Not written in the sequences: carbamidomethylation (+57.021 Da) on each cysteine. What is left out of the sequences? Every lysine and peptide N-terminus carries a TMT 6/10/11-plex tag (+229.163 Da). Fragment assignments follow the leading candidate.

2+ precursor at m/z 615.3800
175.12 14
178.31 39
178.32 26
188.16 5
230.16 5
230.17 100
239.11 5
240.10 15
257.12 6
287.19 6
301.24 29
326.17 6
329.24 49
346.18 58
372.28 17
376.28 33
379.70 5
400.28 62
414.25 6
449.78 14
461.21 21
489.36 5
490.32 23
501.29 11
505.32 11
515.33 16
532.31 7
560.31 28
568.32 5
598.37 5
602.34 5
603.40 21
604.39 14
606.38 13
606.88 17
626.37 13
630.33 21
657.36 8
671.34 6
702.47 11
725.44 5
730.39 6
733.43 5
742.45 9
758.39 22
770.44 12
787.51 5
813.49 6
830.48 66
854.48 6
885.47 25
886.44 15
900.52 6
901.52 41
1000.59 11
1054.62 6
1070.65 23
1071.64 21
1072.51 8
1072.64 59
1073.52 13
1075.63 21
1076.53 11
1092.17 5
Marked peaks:
* 376.28 = y1
* 505.32 = y2
* 604.39 = y3
* 733.43 = y4
* 830.48 = y5
* 901.52 = y6
* 329.24 = b1
* 400.28 = b2
* 626.37 = b4
* 725.44 = b5
* 854.48 = b6
* 301.24 = a1
* 372.28 = a2
* 598.37 = a4
* 326.17 = int PEV
* 230.17 = whole tag
Peptide candidates:
- VAPEVEK [high, 99%]
PTMs: only the fixed ones
Elemental formula: C50[13C]8H98N10[15N]2O16
Bonds covered: 6 of 6
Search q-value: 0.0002

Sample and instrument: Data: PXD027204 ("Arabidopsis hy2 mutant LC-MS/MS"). The analysed material came from Arabidopsis thaliana. Experimental condition: strain: Col-4; material: seedlings; genotype: wild type; medium: half-strength Murashige and Skoog, 1% sucrose, agar; fraction: 5. Peptides were produced with trypsin as the protease. The mass spectrometer used was Orbitrap Fusion Lumos, with HCD as the fragmentation method.